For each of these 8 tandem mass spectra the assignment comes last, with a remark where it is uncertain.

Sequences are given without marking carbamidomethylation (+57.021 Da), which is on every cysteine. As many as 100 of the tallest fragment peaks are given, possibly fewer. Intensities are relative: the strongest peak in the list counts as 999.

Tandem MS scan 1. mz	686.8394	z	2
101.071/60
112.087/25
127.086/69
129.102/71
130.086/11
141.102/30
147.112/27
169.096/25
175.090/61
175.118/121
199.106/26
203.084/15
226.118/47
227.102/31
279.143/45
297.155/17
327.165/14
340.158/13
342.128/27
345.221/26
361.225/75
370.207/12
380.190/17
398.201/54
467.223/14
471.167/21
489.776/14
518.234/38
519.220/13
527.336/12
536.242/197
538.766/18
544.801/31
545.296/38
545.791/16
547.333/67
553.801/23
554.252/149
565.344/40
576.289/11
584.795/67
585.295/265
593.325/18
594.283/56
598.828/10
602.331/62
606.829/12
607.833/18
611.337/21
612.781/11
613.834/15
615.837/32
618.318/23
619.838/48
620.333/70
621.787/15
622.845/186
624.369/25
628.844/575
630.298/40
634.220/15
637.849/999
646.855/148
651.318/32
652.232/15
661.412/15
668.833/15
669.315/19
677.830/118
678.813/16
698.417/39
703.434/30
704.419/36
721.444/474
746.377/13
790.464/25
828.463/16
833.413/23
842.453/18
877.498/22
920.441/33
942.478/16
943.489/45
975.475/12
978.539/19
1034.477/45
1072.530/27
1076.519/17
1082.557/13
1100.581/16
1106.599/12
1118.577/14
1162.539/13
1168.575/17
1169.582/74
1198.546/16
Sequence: APQTSS[Phospho]PPPVRR
Conf.: 0.98
Could also be: -
Source protein: Serine/arginine repetitive matrix protein 1 (Srrm1, Q52KI8); Protein's organism: Mus musculus; Precursor neutral mass: 1371.664 Da
Interpreted peaks:
- 637.849: p-H3PO4^2
- 721.444: y(6)
- 554.252: b(6)-H3PO4
- 175.118: y(1)
- 677.830: p-H2O^2
- 361.225: y(6)^2
- 547.333: int(PPPVR)
- 602.331: y(11)-H3PO4^2
- 101.071: Q immonium
- 594.283: y(10)-NH3^2
- 398.201: b(4)
- 226.118: int(PQ)
- 279.143: b(3)-H2O
- 704.419: y(6)-NH3
- 651.318: y(11)^2
- 141.102: a(2)
- 790.464: y(7)-H3PO4
- 169.096: b(2)
- 112.087: R-NH3 immonium
- 553.801: y(10)-H3PO4^2
- 877.498: y(8)-H3PO4
- 978.539: y(9)-H3PO4
- 538.766: y(9)^2
- 1076.519: y(9)
- 297.155: b(3)
- 380.190: b(4)-H2O
- 1198.546: b(11)
- 1100.581: b(11)-H3PO4
- 652.232: b(6)
- 634.220: b(6)-H2O
- 327.165: int(PQT)
- 467.223: b(5)-H2O
- 489.776: y(9)-H3PO4^2
- 1106.599: y(10)-H3PO4
- 527.336: y(4)
- 370.207: a(4)
- 975.475: y(8)

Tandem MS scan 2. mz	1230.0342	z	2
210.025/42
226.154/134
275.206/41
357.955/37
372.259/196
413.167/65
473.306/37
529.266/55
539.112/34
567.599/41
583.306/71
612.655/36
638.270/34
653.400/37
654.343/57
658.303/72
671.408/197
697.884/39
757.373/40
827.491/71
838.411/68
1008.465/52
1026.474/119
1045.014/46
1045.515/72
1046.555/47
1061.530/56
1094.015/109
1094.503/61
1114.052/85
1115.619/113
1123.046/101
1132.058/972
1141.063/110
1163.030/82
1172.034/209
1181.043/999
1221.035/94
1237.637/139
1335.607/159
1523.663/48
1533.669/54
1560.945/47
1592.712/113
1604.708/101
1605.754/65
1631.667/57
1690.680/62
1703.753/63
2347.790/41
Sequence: SSPKEEVAS[Phospho]EPEEAAS[Phospho]PTTPKK
Conf.: 0.99
Could also be: -
Source protein: Nucleolar protein 56 (Nop56, Q9D6Z1); Protein's organism: Mus musculus; Precursor neutral mass: 2458.054 Da
Interpreted peaks:
- 1181.043: p-H3PO4^2
- 671.408: y(6)
- 372.259: y(3)
- 1335.607: y(12)
- 1237.637: y(12)-H3PO4
- 226.154: int(PK)
- 1026.474: b(10)-H3PO4
- 1094.015: y(20)-H3PO4^2
- 1604.708: y(15)-H3PO4
- 1221.035: p-H2O^2
- 658.303: b(6)
- 1045.515: y(19)-H3PO4^2
- 583.306: int(PKEEV)
- 838.411: y(7)
- 1703.753: y(16)-H3PO4
- 1690.680: b(16)-H3PO4
- 1094.503: y(19)^2
- 654.343: int(PKEEVA)
- 1631.667: y(14)
- 529.266: b(5)
- 1533.669: y(14)-H3PO4
- 1523.663: b(15)-H3PO4
- 275.206: y(2)
- 757.373: b(7)
- 473.306: y(4)
- 653.400: y(6)-H2O

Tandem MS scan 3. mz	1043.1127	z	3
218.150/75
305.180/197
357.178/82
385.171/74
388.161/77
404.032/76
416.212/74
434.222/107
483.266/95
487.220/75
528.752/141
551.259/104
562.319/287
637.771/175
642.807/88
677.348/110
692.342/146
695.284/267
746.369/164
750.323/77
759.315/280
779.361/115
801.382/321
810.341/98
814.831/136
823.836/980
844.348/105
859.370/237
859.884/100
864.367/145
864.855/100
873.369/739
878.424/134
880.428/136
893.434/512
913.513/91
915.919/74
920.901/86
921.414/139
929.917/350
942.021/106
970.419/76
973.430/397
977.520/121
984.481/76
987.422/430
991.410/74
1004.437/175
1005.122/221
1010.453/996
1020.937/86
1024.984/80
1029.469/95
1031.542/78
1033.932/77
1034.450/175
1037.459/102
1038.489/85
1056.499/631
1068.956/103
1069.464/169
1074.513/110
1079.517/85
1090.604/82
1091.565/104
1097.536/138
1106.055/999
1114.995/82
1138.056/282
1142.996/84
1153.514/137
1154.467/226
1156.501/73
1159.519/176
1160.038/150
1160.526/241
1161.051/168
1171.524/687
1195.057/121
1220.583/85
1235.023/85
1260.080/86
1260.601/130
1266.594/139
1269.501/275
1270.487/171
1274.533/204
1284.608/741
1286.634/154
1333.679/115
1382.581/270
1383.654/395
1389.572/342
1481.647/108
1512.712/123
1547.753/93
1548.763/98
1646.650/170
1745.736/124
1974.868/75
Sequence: GSEKGRADGDWDDQEVLDYFS[Phospho]DKESAK
Conf.: 0.99
Could also be: -
Source protein: Bcl-2-associated transcription factor 1 (Bclaf1, Q8K019); Protein's organism: Mus musculus; Precursor neutral mass: 3126.316 Da
Interpreted peaks:
- 1010.453: p-H3PO4^3
- 823.836: b(15)^2
- 1284.608: y(11)-H3PO4
- 873.369: b(16)^2
- 1171.524: y(10)-H3PO4
- 1056.499: y(9)-H3PO4
- 893.434: y(8)-H3PO4
- 987.422: b(18)^2
- 973.430: b(10)
- 929.917: b(17)^2
- 1389.572: b(13)
- 801.382: b(8)
- 562.319: y(5)
- 759.315: b(14)^2
- 1269.501: y(10)
- 1382.581: y(11)
- 695.284: b(13)^2
- 1160.526: b(11) 13C
- 1154.467: y(9)
- 1274.533: b(12)
- 305.180: y(3)
- 1159.519: b(11)
- 637.771: b(12)^2
- 1270.487: y(10) 13C
- 1646.650: b(15)
- 1069.464: b(19)^2 13C
- 746.369: y(7)-H3PO4
- 692.342: y(12)-H3PO4^2
- 864.367: b(16)-H2O^2
- 528.752: y(9)-H3PO4^2
- 921.414: b(17)-H2O^2 13C
- 814.831: b(15)-H2O^2
- 1745.736: b(16)
- 1512.712: y(13)-H3PO4
- 677.348: y(6)
- 1481.647: y(12)
- 434.222: y(4)
- 844.348: y(7)
- 1068.956: b(19)^2
- 864.855: b(16)-NH3^2
- 642.807: y(11)-H3PO4^2
- 920.901: b(17)-H2O^2
- 1114.995: y(19)-H3PO4^2
- 357.178: int(QEV)
- 487.220: b(10)^2
- 218.150: y(2)
- 991.410: y(8)
- 385.171: b(4)-NH3
- 416.212: y(4)-H2O

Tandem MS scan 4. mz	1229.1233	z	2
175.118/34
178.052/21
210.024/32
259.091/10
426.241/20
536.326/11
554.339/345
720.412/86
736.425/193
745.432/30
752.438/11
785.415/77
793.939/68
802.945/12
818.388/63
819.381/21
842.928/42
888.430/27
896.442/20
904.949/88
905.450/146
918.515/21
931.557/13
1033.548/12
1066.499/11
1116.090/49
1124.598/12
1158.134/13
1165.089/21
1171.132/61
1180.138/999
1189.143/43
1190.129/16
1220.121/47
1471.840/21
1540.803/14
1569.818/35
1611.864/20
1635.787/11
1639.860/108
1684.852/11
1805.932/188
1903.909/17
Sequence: unassigned
Precursor neutral mass: 2456.232 Da

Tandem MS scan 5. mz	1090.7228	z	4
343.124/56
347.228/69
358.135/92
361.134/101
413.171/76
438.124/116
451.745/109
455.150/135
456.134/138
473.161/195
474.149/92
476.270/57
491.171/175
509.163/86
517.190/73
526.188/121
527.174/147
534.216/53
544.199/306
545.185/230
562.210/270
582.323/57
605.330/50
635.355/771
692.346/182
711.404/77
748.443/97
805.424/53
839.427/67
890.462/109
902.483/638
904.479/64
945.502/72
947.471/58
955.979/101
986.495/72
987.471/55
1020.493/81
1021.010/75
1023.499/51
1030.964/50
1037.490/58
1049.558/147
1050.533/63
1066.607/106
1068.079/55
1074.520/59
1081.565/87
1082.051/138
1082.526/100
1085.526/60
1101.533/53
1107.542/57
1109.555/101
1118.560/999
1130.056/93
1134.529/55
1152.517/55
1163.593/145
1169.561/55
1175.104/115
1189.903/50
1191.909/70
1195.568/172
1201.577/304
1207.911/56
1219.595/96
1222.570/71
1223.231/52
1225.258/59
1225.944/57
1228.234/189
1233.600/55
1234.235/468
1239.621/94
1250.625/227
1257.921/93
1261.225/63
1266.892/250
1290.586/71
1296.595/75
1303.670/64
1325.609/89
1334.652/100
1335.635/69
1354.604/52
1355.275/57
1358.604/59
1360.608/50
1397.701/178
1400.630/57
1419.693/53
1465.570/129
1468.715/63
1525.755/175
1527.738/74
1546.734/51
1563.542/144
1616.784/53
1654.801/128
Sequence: SNSSDAPGEES[Phospho]S[Phospho]SETEKEIPVEQKEGAFSNFPISEETVK
Conf.: 0.30
Could also be: SNSSDAPGEES[Phospho]SS[Phospho]ETEKEIPVEQKEGAFSNFPISEETVK (0.30); SNSSDAPGEESS[Phospho]S[Phospho]ETEKEIPVEQKEGAFSNFPISEETVK (0.20); SNSSDAPGEES[Phospho]SSET[Phospho]EKEIPVEQKEGAFSNFPISEETVK (0.10)
Source protein: Nucleolar RNA helicase 2 (Ddx21, Q9JIK5); Protein's organism: Mus musculus; Precursor neutral mass: 4358.862 Da
Interpreted peaks, assuming the first:
- 1118.560: y(20)^2
- 902.483: y(8)
- 544.199: b(6)-H2O
- 562.210: b(6)
- 1266.892: y(33)^3
- 545.185: b(6)-NH3
- 1250.625: y(11)
- 473.161: b(5)-H2O
- 692.346: y(6)
- 1397.701: y(12)
- 491.171: b(5)
- 1525.755: y(14)
- 1049.558: y(9)
- 1163.593: y(10)
- 1654.801: y(15)
- 1175.104: y(21)^2
- 451.745: y(8)^2
- 955.979: y(17)^2
- 1109.555: y(20)-H2O^2
- 361.134: int(SSDA)
- 1239.621: y(22)^2
- 474.149: b(5)-NH3
- 358.135: b(4)-H2O
- 1020.493: y(18)^2
- 413.171: int(PGEE)
- 1021.010: y(18)^2 13C
- 1290.586: y(34)^3
- 347.228: y(3)
- 1303.670: y(23)^2
- 1468.715: y(13)
- 947.471: y(17)-NH3^2
- 476.270: y(4)
- 582.323: int(PVEQK)
- 1233.600: y(11)-NH3
- 805.424: y(7)
- 534.216: a(6)

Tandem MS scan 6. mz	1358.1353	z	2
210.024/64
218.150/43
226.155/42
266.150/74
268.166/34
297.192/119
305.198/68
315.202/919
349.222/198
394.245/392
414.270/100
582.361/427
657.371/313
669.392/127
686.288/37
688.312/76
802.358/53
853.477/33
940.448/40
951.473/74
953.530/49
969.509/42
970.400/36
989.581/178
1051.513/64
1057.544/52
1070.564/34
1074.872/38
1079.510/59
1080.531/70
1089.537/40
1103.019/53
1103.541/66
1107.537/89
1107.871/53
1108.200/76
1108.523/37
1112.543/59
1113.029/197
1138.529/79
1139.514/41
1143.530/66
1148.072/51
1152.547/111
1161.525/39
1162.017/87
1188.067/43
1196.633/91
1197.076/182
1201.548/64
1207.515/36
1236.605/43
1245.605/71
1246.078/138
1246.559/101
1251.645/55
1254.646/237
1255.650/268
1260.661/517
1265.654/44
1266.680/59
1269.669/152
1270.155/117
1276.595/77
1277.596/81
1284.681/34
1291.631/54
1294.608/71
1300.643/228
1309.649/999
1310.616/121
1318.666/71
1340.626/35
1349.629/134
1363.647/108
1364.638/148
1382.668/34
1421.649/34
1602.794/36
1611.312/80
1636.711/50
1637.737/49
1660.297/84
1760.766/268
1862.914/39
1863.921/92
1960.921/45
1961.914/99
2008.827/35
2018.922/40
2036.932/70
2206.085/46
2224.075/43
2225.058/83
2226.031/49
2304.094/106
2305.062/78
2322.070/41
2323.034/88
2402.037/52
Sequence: KPPAPPS[Phospho]PVQSQS[Phospho]PSTNWSPAVPAK
Conf.: 0.99
Could also be: -
Source protein: Serine/arginine repetitive matrix protein 1 (Srrm1, Q52KI8); Protein's organism: Mus musculus; Precursor neutral mass: 2714.256 Da
Interpreted peaks:
- 315.202: y(3)
- 582.361: y(6)
- 394.245: b(4)
- 657.371: b(7)-H3PO4
- 1255.650: y(12) 13C
- 1254.646: y(12)
- 1364.638: b(13)-H3PO4 13C
- 1349.629: p-NH3^2
- 669.392: y(7)
- 297.192: y(3)-H2O
- 1363.647: b(13)-H3PO4
- 414.270: y(4)
- 1961.914: y(18) 13C
- 1196.633: b(12)-H3PO4
- 1162.017: y(21)^2 13C
- 2225.058: y(21)-H3PO4 13C
- 1277.596: b(12)-NH3
- 1276.595: b(12)-H2O
- 266.150: int(PPA)
- 951.473: b(9)
- 1294.608: b(12)
- 1080.531: b(10) 13C
- 305.198: b(3)-H2O
- 1112.543: y(21)-H3PO4^2
- 1079.510: b(10)
- 1636.711: y(15)
- 2226.031: y(21)-H3PO4 13C2
- 1637.737: y(15) 13C
- 1960.921: y(18)
- 2224.075: y(21)-H3PO4
- 218.150: y(2)
- 969.509: y(9)
- 226.155: b(2)
- 1862.914: y(18)-H3PO4
- 1161.525: y(21)^2
- 686.288: int(PPS[Phospho]PVQ)
- 268.166: int(PAV)
- 1421.649: y(13)
- 1070.564: y(10)
- 853.477: b(9)-H3PO4

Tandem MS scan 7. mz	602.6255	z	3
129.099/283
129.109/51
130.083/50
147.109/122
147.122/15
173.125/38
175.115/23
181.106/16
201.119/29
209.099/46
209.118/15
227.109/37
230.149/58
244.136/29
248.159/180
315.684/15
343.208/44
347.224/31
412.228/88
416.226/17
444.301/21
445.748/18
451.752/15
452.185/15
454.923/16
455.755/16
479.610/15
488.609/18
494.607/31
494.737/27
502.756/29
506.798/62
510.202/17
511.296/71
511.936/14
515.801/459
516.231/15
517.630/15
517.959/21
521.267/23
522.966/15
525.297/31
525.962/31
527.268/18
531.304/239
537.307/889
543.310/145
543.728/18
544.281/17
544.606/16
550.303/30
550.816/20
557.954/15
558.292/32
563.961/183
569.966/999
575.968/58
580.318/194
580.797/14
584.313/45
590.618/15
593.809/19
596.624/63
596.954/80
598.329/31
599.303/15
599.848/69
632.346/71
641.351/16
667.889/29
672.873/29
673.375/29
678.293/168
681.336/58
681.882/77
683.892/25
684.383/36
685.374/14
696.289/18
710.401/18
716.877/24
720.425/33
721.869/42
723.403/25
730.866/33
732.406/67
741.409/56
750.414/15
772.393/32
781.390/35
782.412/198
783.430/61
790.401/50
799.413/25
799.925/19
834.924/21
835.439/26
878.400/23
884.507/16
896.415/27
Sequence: SRVS[Phospho]VS[Phospho]PGRTSGKVTK
Conf.: 0.95
Could also be: -
Source protein: Serine/arginine repetitive matrix protein 1 (Srrm1, Q52KI8); Protein's organism: Mus musculus; Precursor neutral mass: 1804.855 Da
Interpreted peaks:
- 569.966: p-H3PO4^3
- 515.801: y(10)^2
- 129.099: y(1)-H2O
- 248.159: y(2)
- 678.293: b(6)-H3PO4
- 147.109: y(1)
- 412.228: b(4)-H3PO4
- 596.954: p-NH3^3
- 511.296: b(5)-H3PO4
- 599.848: y(12)-H3PO4^2
- 596.624: p-H2O^3
- 506.798: y(10)-H2O^2
- 681.336: b(13)-H3PO4^2
- 230.149: y(2)-H2O
- 129.109: R immonium
- 130.083: y(1)-NH3
- 343.208: b(3)
- 173.125: int(VT-CO)
- 227.109: b(2)-NH3
- 781.390: b(15)-H3PO4^2
- 720.425: y(7)
- 730.866: b(14)-H3PO4^2
- 347.224: y(3)
- 550.303: y(11)-H3PO4^2
- 244.136: b(2)
- 201.119: int(VT)
- 494.737: b(9)-H3PO4^2
- 543.728: b(9)^2
- 510.202: b(4)
- 599.303: y(11)^2

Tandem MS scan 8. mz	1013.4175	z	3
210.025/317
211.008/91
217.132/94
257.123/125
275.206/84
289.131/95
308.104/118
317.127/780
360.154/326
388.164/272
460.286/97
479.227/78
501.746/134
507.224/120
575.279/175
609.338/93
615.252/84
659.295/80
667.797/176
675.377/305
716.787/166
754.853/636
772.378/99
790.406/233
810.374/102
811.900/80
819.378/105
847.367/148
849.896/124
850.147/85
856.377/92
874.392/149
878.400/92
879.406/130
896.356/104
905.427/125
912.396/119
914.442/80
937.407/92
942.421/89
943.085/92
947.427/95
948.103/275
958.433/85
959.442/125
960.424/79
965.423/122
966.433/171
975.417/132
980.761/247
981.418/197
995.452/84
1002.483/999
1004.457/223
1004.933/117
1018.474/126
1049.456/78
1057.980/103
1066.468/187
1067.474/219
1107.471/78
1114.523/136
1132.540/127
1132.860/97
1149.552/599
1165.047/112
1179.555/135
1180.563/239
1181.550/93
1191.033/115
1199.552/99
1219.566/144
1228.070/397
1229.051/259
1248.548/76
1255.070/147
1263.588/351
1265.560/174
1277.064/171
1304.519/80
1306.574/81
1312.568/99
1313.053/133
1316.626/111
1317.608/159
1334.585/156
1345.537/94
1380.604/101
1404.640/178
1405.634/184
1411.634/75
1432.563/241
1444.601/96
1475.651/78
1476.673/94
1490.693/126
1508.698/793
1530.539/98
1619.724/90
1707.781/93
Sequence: MGQAGS[Phospho]TIS[Phospho]NSHAQPFDFPDDSQNAKK
Conf.: 0.70
Could also be: MGQAGS[Phospho]TISNS[Phospho]HAQPFDFPDDSQNAKK (0.15); MGQAGST[Phospho]IS[Phospho]NSHAQPFDFPDDSQNAKK (0.10)
Source protein: Gap junction alpha-1 protein (Gja1, P23242); Protein's organism: Mus musculus; Precursor neutral mass: 3037.231 Da
Interpreted peaks, assuming the first:
- 1002.483: y(9)
- 1508.698: y(13)
- 317.127: b(3)
- 754.853: y(13)^2
- 1149.552: y(10)
- 360.154: int(PFD)
- 675.377: y(6)
- 388.164: b(4)
- 980.761: p-H3PO4^3
- 1432.563: b(14)-H3PO4
- 790.406: y(7)
- 575.279: y(10)^2
- 1277.064: y(23)-H3PO4^2
- 966.433: y(17)^2
- 716.787: b(14)-H3PO4^2
- 1114.523: y(20)-H3PO4^2
- 501.746: y(9)^2
- 1313.053: y(24)-H3PO4^2 13C
- 1490.693: y(13)-H2O
- 257.123: int(GQA)
- 905.427: y(8)
- 507.224: int(PFDF)
- 1165.047: y(21)-H3PO4^2
- 896.356: b(17)-H3PO4^2
- 1057.980: y(19)-H3PO4^2
- 810.374: y(14)-NH3^2
- 1312.568: y(24)-H3PO4^2
- 1530.539: b(14)
- 460.286: y(4)
- 289.131: a(3)
- 1707.781: y(15)
- 1619.724: y(14)-NH3
- 275.206: y(2)
- 615.252: b(7)-H3PO4
- 1304.519: b(13)-H3PO4
- 1248.548: y(22)-H3PO4^2
- 1411.634: y(12)

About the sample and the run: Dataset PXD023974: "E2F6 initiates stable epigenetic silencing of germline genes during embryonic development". The sample is from Mus musculus. Mass spectrometer: Q Exactive Plus.